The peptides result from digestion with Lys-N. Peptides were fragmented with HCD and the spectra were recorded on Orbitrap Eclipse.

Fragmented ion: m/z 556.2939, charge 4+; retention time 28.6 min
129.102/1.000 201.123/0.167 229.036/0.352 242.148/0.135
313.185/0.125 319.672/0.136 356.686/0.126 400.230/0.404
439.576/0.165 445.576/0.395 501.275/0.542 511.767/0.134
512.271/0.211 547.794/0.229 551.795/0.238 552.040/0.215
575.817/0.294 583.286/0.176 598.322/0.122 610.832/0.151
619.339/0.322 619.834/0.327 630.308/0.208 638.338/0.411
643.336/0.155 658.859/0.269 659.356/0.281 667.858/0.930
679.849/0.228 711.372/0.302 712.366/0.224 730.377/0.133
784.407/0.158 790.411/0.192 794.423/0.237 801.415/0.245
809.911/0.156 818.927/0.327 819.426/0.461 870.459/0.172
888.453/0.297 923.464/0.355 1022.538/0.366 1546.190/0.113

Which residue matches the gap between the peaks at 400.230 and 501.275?
Between the peaks lies a gap of 101.045, matching threonine (T), for which the residue mass is 101.048.

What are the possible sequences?
KTDLQGSASPSKVEGVHTPRQ
How sure: very high, 99%

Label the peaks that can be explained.
667.858,y12++
501.275,y4
819.426,y16++ M+1
638.338,y5
400.230,y3
445.576,y12+++
1022.538,y9
923.464,y8
818.927,y16++
619.339,y11++
711.372,y13++
888.453,b9
575.817,y10++
659.356,y12-NH3++
658.859,y12-H2O++
801.415,b8
551.795,parent-H2O++++
794.423,y7
712.366,b7-H2O
552.040,parent-NH3++++
790.411,y15++
784.407,b16-NH3++
809.911,y16-H2O++
643.336,b6
610.832,y11-NH3++
319.672,y5++
242.148,internal LQ
511.767,y9++
730.377,b7
356.686,b7-H2O++
313.185,internal PSK
598.322,internal PSKVEG

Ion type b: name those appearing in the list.
b6, b7, b8 and b9.

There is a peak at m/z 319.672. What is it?
Identity of m/z 319.672: y5++ - the last 5 residues (HTPRQ), charge 2+.

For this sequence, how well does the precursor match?
theoretical_mz=556.2936; error=+0.6 ppm.

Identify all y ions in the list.
y3, y4, y5, y7, y8, y9, y10, y11, y12, y13, y15 and y16.